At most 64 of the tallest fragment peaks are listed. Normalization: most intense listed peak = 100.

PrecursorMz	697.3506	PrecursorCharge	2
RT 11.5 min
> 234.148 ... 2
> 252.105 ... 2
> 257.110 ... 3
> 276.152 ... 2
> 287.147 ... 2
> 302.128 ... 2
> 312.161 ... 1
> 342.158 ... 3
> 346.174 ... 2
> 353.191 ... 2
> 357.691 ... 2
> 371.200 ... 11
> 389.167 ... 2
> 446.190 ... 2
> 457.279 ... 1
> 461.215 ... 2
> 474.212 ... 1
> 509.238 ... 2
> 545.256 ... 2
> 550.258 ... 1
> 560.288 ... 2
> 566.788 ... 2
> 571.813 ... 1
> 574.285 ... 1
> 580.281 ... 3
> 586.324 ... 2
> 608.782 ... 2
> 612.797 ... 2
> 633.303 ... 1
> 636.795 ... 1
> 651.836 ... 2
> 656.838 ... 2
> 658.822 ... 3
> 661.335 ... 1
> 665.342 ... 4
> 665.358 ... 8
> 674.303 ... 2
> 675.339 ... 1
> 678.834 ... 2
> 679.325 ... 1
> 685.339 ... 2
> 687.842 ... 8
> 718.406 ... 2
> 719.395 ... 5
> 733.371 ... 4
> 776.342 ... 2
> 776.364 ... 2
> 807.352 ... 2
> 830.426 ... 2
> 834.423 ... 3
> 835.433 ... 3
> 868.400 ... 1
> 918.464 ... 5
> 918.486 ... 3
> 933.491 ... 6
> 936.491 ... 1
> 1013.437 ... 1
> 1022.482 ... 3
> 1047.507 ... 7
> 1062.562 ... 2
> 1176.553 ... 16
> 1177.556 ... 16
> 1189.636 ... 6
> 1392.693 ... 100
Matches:
1. GM(ox)KQVTDTGAIEK (90%)
Mods: oxidation on M2; Theoretical neutral mass: 1392.6919 Da; Error: -3.8 ppm; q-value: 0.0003; Neutral mass: 1392.687 Da; Order not shown by the fragments: G1-M2, K3-Q4, T8-I11, E12-K13
Interpreted peaks: 276.152: y2, 461.215: b4, 560.288: b5, 586.324: y11-H2O 2+, 661.335: b6, 665.358: precursor-CH4SO 2+, 733.371: y7, 776.364: b7, 834.423: y8, 835.433: y8 isotope, 933.491: y9, 1189.636: y11

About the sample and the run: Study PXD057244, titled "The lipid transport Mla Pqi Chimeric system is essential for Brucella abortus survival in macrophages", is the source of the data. Organism of origin: Brucella abortus. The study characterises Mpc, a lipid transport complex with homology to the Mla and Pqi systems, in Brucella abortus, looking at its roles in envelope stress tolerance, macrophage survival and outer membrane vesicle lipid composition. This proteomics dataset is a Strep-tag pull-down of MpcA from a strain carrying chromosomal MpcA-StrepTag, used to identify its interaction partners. Experimental condition: material: cell lysate; extract: Strep-tag affinity pull-down of MpcA (MagStrep XT beads). Protease for the digest: trypsin. Acquisition instrument: timsTOF Pro.